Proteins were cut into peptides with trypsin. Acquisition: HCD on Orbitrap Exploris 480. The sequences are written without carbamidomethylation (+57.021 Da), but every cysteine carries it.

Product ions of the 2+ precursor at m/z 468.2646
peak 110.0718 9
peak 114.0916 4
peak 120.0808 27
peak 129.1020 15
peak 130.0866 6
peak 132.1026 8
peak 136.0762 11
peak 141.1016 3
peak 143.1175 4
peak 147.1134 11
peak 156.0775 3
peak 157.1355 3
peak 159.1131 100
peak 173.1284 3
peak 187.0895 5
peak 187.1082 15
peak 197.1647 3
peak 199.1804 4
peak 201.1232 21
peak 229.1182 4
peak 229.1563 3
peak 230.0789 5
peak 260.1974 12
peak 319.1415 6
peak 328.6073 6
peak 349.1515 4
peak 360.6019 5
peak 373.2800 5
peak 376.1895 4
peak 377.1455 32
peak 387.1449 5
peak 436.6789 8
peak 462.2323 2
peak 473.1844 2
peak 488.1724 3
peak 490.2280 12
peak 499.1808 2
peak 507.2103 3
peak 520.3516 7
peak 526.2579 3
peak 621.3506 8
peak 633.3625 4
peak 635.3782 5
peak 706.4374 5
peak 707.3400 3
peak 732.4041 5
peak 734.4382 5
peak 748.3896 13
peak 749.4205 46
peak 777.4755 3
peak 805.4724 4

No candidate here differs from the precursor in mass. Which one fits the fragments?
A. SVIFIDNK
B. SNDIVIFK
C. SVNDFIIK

Option: C; peptide: SVNDFIIK. The b and y ions that match come to 4 for A, 2 for B and 7 for C.

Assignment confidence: high, 99%
Peak labels:
- 147.1134: y1+
- 260.1974: y2+
- 373.2800: y3+
- 520.3516: y4+
- 635.3782: y5+
- 749.4205: y6+
- 187.1082: b2+
- 129.1020: y1-H2O+
- 130.0866: y1-NH3+
- 159.1131: a2+
- 230.0789: internal ND
- 376.1895: internal DFI
- 377.1455: internal NDF
- 490.2280: internal NDFI
- 120.0808: imm F